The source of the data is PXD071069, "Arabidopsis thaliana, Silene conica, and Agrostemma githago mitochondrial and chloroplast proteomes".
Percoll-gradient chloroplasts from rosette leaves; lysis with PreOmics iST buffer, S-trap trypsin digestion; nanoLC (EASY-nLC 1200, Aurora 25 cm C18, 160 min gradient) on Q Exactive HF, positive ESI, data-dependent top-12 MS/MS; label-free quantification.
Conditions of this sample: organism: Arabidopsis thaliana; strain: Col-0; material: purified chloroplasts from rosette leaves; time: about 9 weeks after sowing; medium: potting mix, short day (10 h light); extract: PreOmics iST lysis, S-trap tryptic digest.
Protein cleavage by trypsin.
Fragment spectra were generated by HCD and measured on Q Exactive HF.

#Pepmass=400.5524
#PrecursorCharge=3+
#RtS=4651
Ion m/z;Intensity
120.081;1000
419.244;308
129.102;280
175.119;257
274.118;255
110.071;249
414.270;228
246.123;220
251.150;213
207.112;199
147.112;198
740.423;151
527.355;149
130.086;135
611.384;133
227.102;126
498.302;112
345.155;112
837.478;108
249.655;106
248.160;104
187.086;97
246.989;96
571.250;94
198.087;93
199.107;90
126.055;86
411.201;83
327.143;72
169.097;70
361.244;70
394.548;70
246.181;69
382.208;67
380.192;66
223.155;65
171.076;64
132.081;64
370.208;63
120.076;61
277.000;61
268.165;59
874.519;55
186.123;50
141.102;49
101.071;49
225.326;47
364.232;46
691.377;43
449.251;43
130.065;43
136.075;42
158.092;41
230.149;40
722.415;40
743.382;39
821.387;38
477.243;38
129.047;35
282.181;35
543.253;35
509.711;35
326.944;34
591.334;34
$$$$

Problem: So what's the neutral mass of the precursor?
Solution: The neutral mass is 1198.635 Da, from (m/z − 1.00728) × 3.

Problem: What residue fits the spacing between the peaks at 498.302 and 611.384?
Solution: A gap of 113.082 fits leucine or isoleucine (L/I), residue mass 113.084.

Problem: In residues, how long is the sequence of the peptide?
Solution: The peptide is 10 residues long.

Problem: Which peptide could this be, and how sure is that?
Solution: QSFPELHLTK
Confidence in the match: secure

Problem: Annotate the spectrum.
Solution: 147.11 is y1 +K; 248.16 is y2 +T; 361.24 is y3 +L; 498.30 is y4 +H; 249.66 is y4 2+; 611.38 is y5 +L; 740.42 is y6 +E; 837.48 is y7 +P; 419.24 is y7 2+; 129.10 is y1-H2O; 130.09 is y1-NH3; 230.15 is y2-H2O; 722.42 is y6-H2O; 198.09 is b2-H2O; 345.16 is b3-H2O; 571.25 is b5-H2O; 821.39 is b7-H2O; 411.20 is b7-H2O 2+; 101.07 is a1; 394.55 is parent-H2O 3+; 199.11 is internal-PE-CO; 223.16 is internal-LH-CO; 227.10 is internal-PE; 251.15 is internal-LH; 364.23 is internal-LHL; 380.19 is internal-ELH; 477.24 is internal-PELH; 691.38 is internal-PELHLT; 110.07 is imm H; 120.08 is imm F

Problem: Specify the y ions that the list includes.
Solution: y1, y2, y3, y4, y5, y6 and y7.

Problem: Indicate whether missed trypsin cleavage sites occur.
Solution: There are none.